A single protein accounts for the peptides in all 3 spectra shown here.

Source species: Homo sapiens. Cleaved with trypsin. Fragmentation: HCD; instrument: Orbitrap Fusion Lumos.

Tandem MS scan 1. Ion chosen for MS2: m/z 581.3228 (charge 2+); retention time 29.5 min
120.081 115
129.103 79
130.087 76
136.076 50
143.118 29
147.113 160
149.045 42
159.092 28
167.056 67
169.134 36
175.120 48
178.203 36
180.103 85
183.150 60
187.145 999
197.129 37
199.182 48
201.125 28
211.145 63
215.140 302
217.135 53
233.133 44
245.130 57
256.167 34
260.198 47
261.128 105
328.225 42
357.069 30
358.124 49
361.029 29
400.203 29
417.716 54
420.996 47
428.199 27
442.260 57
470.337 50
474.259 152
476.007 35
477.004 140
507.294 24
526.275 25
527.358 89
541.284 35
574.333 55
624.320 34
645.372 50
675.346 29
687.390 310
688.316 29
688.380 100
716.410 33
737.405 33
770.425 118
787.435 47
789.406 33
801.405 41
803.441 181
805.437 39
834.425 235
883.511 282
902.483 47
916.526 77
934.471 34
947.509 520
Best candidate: TILM[Oxidation]C[Carbamidomethyl]GPLIK - 99%
Peak labels: 147.113: y1, 260.198: y2, 470.337: y4, 527.358: y5, 687.390: y6, 834.425: y7, 417.716: y7++, 947.509: y8, 474.259: y8++, 215.140: b2, 328.225: b3, 129.103: y1-H2O, 130.087: y1-NH3, 770.425: y7-CH4SO, 883.511: y8-CH4SO, 442.260: y8-CH4SO++, 197.129: b2-H2O, 187.145: a2, 183.150: internal PL-CO, 211.145: internal PL, 233.133: internal LM[Oxidation]-CO, 261.128: internal LM[Oxidation], 428.199: internal C[Carbamidomethyl]GPL

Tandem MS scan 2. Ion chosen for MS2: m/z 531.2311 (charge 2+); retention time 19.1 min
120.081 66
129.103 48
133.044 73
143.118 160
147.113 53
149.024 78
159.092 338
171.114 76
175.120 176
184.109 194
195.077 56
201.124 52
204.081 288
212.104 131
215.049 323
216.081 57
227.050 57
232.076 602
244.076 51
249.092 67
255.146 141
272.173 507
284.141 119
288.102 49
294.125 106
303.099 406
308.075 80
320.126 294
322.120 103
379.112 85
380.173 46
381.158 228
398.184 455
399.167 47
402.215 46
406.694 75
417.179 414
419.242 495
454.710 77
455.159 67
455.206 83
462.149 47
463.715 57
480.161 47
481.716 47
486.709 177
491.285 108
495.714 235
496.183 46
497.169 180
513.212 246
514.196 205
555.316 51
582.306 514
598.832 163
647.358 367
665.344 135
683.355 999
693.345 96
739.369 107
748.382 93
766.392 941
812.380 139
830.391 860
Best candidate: AC[Carbamidomethyl]M[Oxidation]TYFPR - 99%
Peak labels: 175.120: y1, 272.173: y2, 419.242: y3, 582.306: y4, 683.355: y5, 830.391: y6, 495.714: y7++, 232.076: b2, 379.112: b3, 480.161: b4, 255.146: y2-NH3, 402.215: y3-NH3, 665.344: y5-H2O, 766.392: y6-CH4SO, 812.380: y6-H2O, 406.694: y6-H2O++, 463.715: y7-CH4SO++, 486.709: y7-H2O++, 462.149: b4-H2O, 204.081: a2, 249.092: internal M[Oxidation]T, 308.075: internal C[Carbamidomethyl]M[Oxidation], 120.081: imm F, 133.044: imm C(cam)

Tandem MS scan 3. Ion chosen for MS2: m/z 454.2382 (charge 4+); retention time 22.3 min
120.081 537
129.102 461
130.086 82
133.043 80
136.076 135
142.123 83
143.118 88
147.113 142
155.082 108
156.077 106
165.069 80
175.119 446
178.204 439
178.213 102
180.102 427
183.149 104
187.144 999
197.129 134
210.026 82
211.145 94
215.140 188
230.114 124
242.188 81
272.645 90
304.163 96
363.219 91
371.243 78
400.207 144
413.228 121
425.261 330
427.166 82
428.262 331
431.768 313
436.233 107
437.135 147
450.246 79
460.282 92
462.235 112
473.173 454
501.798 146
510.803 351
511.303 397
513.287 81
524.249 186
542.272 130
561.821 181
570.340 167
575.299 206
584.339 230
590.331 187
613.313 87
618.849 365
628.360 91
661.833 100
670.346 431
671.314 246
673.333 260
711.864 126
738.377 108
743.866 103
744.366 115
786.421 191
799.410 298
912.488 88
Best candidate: TILM[Oxidation]C[Carbamidomethyl]GPLIKEETHR - 99%
Peak labels: 175.119: y1, 413.228: y3, 542.272: y4, 671.314: y5, 799.410: y6, 400.207: y6++, 912.488: y7, 513.287: y8++, 561.821: y9++, 590.331: y10++, 670.346: y11++, 743.866: y12++, 215.140: b2, 661.833: y11-NH3++, 711.864: y12-CH4SO++, 197.129: b2-H2O, 187.144: a2, 133.043: imm C(cam), 744.366: y12++ 13C

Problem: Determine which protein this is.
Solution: Proline-, glutamic acid- and leucine-rich protein 1 (PELP1, Q8IZL8).

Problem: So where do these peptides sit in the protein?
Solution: ACMTYFPR (201-208), TILMCGPLIK (532-541), TILMCGPLIKEETHR (532-546).

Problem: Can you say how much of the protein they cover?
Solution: The coverage comes to 23 of 1130 residues, or 2%.